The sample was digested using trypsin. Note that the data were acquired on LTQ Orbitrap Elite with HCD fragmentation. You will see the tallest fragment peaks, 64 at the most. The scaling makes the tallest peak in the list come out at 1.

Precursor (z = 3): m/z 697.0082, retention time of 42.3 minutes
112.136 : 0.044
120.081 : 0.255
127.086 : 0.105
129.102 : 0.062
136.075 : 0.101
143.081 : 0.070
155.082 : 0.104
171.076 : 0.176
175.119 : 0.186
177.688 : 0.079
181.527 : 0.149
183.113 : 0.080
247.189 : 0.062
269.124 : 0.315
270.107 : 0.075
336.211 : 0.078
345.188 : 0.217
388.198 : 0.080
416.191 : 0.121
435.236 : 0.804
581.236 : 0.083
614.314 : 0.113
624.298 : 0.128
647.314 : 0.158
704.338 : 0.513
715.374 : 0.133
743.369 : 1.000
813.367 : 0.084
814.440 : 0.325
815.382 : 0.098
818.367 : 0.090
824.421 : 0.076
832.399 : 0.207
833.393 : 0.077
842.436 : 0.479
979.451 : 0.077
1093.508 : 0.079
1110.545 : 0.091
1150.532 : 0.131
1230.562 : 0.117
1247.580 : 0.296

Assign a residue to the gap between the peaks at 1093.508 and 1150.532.
Observed difference: 57.024. Matching residue: glycine (G). Residue mass: 57.021.

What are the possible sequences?
ERGLGTEVPGNFQGPDPYR
Reliability: almost certain, 99%

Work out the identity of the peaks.
* 743.37 = b7
* 435.24 = y3
* 704.34 = y6
* 842.44 = b8
* 814.44 = a8
* 269.12 = b2-NH3
* 1247.58 = y11
* 120.08 = Imm-F
* 832.40 = y7
* 175.12 = y1
* 647.31 = y5
* 715.37 = a7
* 1150.53 = y10
* 624.30 = y11^2
* 416.19 = PGNF internal
* 1230.56 = y11-NH3
* 127.09 = PG-CO internal
* 155.08 = PG internal
* 136.08 = Imm-Y
* 1110.55 = b11
* 1093.51 = y9
* 824.42 = b8-H2O
* 270.11 = GPD internal

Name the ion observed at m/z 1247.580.
m/z 1247.580 is y11: the last 11 residues (PGNFQGPDPYR), charge 1+.

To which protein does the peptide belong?
Transmembrane protein 205 (Tmem205, Q91XE8), residues 123 to 141.

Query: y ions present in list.
y1, y3, y5, y6, y7, y9, y10 and y11.